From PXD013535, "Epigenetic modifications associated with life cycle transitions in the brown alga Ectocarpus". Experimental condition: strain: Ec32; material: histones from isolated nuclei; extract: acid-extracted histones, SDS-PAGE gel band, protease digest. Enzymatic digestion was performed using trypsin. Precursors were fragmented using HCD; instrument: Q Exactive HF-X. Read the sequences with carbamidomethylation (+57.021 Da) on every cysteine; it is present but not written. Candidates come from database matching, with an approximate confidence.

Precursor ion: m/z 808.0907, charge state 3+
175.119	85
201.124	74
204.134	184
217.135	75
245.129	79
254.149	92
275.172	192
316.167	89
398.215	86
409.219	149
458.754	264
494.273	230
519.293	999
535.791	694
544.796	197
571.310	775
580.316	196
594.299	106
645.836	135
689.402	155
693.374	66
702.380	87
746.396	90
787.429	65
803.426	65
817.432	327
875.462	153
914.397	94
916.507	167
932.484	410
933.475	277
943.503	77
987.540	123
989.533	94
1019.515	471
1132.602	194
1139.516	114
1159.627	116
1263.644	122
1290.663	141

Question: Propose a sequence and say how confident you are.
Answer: SGPRPPPGAVATAMLSGGEGLPFAGK
Confidence: 0.99

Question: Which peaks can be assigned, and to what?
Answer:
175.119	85 ?
201.124	74 internal-LS
204.134	184 y2
217.135	75 internal-PF-CO
245.129	79 internal-PF
254.149	92 ?
275.172	192 y3
316.167	89 internal-AML
398.215	86 b4
409.219	149 b9++
458.754	264 b10++
494.273	230 b11++
519.293	999 y5
535.791	694 b12-H2O++
544.796	197 b12++
571.310	775 b13-H2O++
580.316	196 b13++
594.299	106 ?
645.836	135 b14++
689.402	155 y7
693.374	66 b15-H2O++
702.380	87 b15++
746.396	90 b8
787.429	65 ?
803.426	65 y17++
817.432	327 b9
875.462	153 y9
914.397	94 ?
916.507	167 b10
932.484	410 y10
933.475	277 ?
943.503	77 ?
987.540	123 b11
989.533	94 ?
1019.515	471 y11
1132.602	194 y12
1139.516	114 ?
1159.627	116 b13
1263.644	122 y13
1290.663	141 b14

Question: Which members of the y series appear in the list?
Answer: y2, y3, y5, y7, y9, y10, y11, y12, y13 and y17.

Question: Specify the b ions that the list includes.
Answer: b4, b8, b9, b10, b11, b12, b13, b14 and b15.

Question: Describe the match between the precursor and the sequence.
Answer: The calculated m/z comes out at 808.0898, for an error of +1.2 ppm.

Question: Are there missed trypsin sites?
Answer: No missed cleavages.